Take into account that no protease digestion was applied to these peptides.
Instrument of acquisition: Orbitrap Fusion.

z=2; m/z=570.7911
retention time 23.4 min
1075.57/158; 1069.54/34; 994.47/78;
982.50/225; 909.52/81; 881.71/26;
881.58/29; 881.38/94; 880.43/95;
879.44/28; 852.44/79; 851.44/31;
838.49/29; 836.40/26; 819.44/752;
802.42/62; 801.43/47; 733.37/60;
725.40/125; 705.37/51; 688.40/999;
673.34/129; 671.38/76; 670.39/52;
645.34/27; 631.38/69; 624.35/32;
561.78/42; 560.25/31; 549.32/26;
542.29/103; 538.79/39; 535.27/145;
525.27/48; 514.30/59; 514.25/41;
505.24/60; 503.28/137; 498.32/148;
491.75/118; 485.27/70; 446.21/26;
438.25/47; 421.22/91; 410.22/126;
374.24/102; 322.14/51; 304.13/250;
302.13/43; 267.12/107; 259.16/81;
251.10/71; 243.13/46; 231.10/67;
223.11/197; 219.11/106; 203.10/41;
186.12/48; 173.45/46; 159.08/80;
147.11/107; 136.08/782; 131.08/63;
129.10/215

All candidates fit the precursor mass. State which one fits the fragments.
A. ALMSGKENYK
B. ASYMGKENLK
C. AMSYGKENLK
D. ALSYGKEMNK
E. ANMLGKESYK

Best fit: B
Series b and y, matched ions: 4 for A, 15 for B, 9 for C, 5 for D and 4 for E.

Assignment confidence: 0.99
Identified fragments:
y1-H2O	129.10
a2	131.08
immonium Y	136.08
y1	147.11
b2	159.08
internal GK	186.12
internal SY-CO	223.11
internal SY	251.10
b3-H2O	304.13
b3	322.14
y3	374.24
y7++	410.22
internal MGKE	446.21
y4-H2O	485.27
y8++	491.75
y4	503.28
y9++	535.27
precursor-H2O++	561.78
y5	631.38
y6-H2O	670.39
y6-NH3	671.38
y6	688.40
y7-H2O	801.43
y7-NH3	802.42
y7	819.44
b8	881.38
y8	982.50
b9	994.47
y9	1069.54
Further peaks fit a co-eluting peptide: TEALTSAKRY, charge 2, m/z 570.31; its peaks: b2 231.10, b3 302.13, y5 624.35, y6 725.40, y7 838.49, y8 909.52